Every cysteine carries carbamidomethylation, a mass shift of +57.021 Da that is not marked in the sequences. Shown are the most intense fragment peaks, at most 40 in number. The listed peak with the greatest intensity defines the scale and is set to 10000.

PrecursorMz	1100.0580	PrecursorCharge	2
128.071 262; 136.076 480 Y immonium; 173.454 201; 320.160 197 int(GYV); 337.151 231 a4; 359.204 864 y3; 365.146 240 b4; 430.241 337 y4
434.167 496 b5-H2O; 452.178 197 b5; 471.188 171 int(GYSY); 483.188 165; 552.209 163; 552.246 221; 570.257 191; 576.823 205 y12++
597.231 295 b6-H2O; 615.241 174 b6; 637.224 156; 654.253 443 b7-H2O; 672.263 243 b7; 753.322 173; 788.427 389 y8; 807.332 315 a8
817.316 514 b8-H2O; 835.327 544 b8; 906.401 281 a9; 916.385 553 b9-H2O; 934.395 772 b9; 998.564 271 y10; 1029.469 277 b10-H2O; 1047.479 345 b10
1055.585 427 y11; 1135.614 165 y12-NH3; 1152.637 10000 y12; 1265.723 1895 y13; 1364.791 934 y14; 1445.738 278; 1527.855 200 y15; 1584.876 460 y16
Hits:
- SGGYSYGYVIPGPIGSTLAPSR: 99%
PTMs: none; Molecular formula: C100H151N25O31; Bond coverage: 12 of 21; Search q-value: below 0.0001; Source protein: Lactate utilization protein B (SMUL_1034, A0AA86DZC1); Organism: Sulfurospirillum multivorans; Precursor neutral mass: 2198.101 Da; Order not fixed by the main ion series: S1-Y4, P13-I14, G15-L18, P20-R22

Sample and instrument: The study covers Sulfurospirillum multivorans and Sulfurospirillum cavolei NBRC 109482. The sample: material: cells; extract: crude extract, short SDS gel cleanup. The proteins underwent trypsin digestion. Instrument: Orbitrap Fusion, HCD.